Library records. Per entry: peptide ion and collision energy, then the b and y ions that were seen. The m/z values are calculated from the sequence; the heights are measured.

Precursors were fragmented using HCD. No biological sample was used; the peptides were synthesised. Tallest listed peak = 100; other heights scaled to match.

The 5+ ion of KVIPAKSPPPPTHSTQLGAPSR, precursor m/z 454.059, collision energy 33
175.119	39	y1
180.106	46	y3^2
215.624	3	y4^2
228.171	6	b2
244.135	1	y5^2
262.151	20	y2
341.255	20	b3
359.204	100	y3
362.739	4	b7^2
411.266	17	b8^2
430.241	19	y4
438.307	1	b4
450.237	3	y13^3
458.746	2	y9^2
459.792	6	b9^2
479.945	2	b14^3
487.262	53	y5
509.345	3	b5
513.628	6	b15^3
527.275	2	y10^2
556.314	8	b16^3
600.346	5	y6
626.326	1	y12^2
637.440	5	b6
674.852	1	y13^2
675.898	2	b13^2
724.472	4	b7
769.938	2	b15^2
833.967	2	b16^2
916.485	1	y9

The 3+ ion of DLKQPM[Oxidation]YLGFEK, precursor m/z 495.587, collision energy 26
147.113	7	y1
229.118	14	b2
243.140	1	b4^2
276.155	3	y2
291.666	4	b5^2
297.168	2	y5^2
357.213	3	b3
365.184	8	b6^2
378.700	2	y6^2
423.224	2	y3
446.715	3	b7^2
452.218	1	y7^2
480.245	35	y4
485.272	13	b4
500.744	18	y8^2
503.257	1	b8^2
564.773	2	y9^2
582.325	2	b5
593.329	15	y5
628.821	100	y10^2
685.363	2	y11^2
729.360	6	b6
756.393	20	y6
892.423	4	b7
903.428	1	y7
1000.481	12	y8
1128.539	1	y9

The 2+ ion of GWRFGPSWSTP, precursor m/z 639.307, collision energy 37
116.071	100	y1
217.118	20	y2
244.108	5	b2
351.180	3	b6^2
400.209	12	b3
547.278	2	b4
604.299	11	b5
701.352	2	b6
788.384	25	b7
974.463	8	b8
1034.505	9	y9
1061.495	5	b9
1162.543	3	b10

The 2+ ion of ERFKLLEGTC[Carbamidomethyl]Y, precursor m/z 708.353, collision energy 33
182.081	12	y1
286.151	11	b2
342.112	100	y2
394.245	2	b6^2
433.219	6	b3
443.159	8	y3
458.766	5	b7^2
487.277	4	b8^2
500.181	5	y4
537.801	8	b9^2
561.314	25	b4
617.816	14	b10^2
629.224	5	y5
643.832	4	y10^2
674.398	31	b5
742.308	5	y6
787.482	42	b6
855.392	1	y7
916.525	55	b7
973.547	25	b8
1074.594	25	b9
1130.555	2	y9
1234.625	2	b10

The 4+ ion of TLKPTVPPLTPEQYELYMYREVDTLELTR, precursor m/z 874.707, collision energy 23
175.119	2	y1
215.139	5	b2
343.234	3	b3
369.231	21	b7^2
389.251	2	y3
417.758	19	b8^2
440.287	1	b4
474.300	11	b9^2
518.293	1	y4
524.824	21	b10^2
541.334	1	b5
616.336	2	y10^2
640.403	59	b6
697.867	4	y11^2
701.901	2	b13^2
732.425	8	y6
737.456	5	b7
741.365	1	y17^3
763.388	7	y12^2
783.432	2	b14^2
816.730	100	y19^3
834.508	11	b8
844.919	12	y13^2
847.452	3	y7
850.412	26	y20^3
901.461	11	y14^2
904.496	1	b16^2
947.592	17	b9
952.809	44	y23^3
965.983	14	y15^2
1047.514	19	y16^2
1048.640	35	b10
1051.865	1	y26^3
1075.563	1	y9
1094.564	2	y27^3
1111.544	15	y17^2
1176.065	8	y18^2
1224.591	90	y19^2
1274.735	1	b12
1275.115	14	y20^2
1331.657	3	y21^2
1380.183	7	y22^2
1428.710	2	y23^2

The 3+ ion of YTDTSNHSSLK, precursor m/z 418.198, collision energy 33
147.113	100	y1
260.197	14	y2
434.261	30	y4
437.225	20	y8^2
494.738	26	y9^2
545.262	16	y10^2
571.320	30	y5
685.363	18	y6
772.395	40	y7
873.442	21	y8

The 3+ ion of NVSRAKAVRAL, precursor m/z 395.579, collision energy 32
132.102	1	y1
203.139	1	y2
214.119	2	b2
229.130	1	b4^2
265.176	1	y5^2
329.224	1	y6^2
359.240	4	y3
364.742	1	y7^2
442.793	2	y8^2
457.252	1	b4
458.309	10	y4
486.309	100	y9^2
491.799	6	b9^2
528.289	1	b5
529.346	24	y5
535.843	31	y10^2
656.384	1	b6
657.441	2	y6
728.478	4	y7